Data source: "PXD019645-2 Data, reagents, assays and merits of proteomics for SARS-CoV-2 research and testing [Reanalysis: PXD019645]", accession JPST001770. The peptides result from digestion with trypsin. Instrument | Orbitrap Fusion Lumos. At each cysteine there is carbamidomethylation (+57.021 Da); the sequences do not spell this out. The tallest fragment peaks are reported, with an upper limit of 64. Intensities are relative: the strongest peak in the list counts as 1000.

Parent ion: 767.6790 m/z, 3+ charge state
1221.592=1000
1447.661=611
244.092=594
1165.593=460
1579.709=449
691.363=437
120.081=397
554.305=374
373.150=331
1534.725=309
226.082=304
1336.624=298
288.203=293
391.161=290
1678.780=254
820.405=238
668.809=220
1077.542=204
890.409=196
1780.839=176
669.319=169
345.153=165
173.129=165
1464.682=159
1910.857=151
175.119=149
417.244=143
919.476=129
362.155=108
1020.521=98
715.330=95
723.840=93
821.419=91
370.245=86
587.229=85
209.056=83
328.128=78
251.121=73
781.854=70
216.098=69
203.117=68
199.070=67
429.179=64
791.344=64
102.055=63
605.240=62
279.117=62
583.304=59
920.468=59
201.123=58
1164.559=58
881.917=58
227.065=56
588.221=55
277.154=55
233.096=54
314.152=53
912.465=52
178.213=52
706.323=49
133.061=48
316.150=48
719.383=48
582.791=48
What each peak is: 175.119 y1 +R, 288.203 y2 +L, 417.244 y3 +E, 554.305 y4 +H, 691.363 y5 +H, 820.405 y6 +E, 919.476 y7 +V, 1020.521 y8 +T, 1077.542 y9 +G, 582.791 y10(2+) +S, 1221.592 y11 +G, 1336.624 y12 +D, 668.809 y12(2+), 1464.682 y13 +Q, 1579.709 y14 +D, 1678.780 y15 +V, 890.409 y16(2+) +T, 1910.857 y17 +M, 244.092 b2 +EN, 391.161 b3 +F, 1447.661 y13-NH3, 723.840 y13-H2O(2+), 226.082 b2-H2O, 227.065 b2-NH3, 373.150 b3-H2O, 605.240 b5-H2O, 102.055 a1, 216.098 a2, 173.129 int(TV-CO), 201.123 int(TV), 233.096 int(MT), 251.121 int(FM-CO), 279.117 int(FM), 316.150 int(TVD), 120.081 immonium F
Best candidate: ENFMTVDQDGSGTVEHHELR (99%)
Calculated mass: 2300.0128 Da
Precursor error: +1.0 ppm
Share of listed intensity explained: 74%
Backbone bonds with an ion: 18 of 19
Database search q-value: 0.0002